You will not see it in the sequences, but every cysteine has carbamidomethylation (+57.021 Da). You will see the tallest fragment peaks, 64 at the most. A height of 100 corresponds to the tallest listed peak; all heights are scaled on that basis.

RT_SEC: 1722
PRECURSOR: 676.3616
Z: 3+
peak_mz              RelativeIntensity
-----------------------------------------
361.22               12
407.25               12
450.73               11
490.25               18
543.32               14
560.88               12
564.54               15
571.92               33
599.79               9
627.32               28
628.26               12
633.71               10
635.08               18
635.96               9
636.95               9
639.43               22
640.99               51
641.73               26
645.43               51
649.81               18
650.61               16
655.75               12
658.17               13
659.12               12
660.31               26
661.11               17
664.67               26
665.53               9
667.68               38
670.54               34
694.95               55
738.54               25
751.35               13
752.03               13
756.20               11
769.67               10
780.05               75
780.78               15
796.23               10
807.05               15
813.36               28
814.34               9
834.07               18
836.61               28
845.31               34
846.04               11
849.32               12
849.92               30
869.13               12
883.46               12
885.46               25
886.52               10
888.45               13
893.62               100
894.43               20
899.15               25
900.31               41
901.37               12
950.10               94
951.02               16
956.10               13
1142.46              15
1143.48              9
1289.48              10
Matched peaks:
ion	m/z
y3	361.22
y4	490.25
y5	627.32
y7	813.36
y7²⁺	407.25
y8	900.31
y8²⁺	450.73
y10²⁺	543.32
y11	1142.46
y11²⁺	571.92
y12	1289.48
y12²⁺	645.43
y13²⁺	694.95
y14²⁺	751.35
y15²⁺	780.05
y16²⁺	836.61
y17²⁺	893.62
y18²⁺	950.10
b6	639.43
b7	738.54
b8	885.46
b11²⁺	564.54
b15²⁺	769.67
b16²⁺	834.07
b17²⁺ or y8-NH3	883.46
p-H2O³⁺	670.54
y5 13C	628.26
y7 13C	814.34
b8 13C	886.52
y8 13C	901.37
y11 13C	1143.48
Peptide call: KINLGIVFGGQSGEHEVSR
ID confidence: 0.99
Competing matches: none found
Calculated mass: 2026.0596 Da; Precursor error: +1.7 ppm; Intensity explained: 59%; Backbone bonds with an ion: 14 of 18; From protein: D-alanine--D-alanine ligase (ddl, A0A6N2Z8H5); Residues: 165-183; Organism: Eubacterium limosum; Precursor neutral mass: 2026.063 Da; Stretches of unproven order: G10-Q11, G13-E14, V17-R19

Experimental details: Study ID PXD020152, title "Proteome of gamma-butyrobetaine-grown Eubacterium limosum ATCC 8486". Organism(s): Eubacterium limosum. The sample: strain: ATCC 8486; genome: CP019962.1; material: cells; treatment: gamma-butyrobetaine as growth substrate; dose: 50 mM; medium: defined anaerobic low salt medium. The peptides come from proteins digested with trypsin. Instrument | Orbitrap Fusion. The fragment scans are low resolution (about ±0.5 m/z).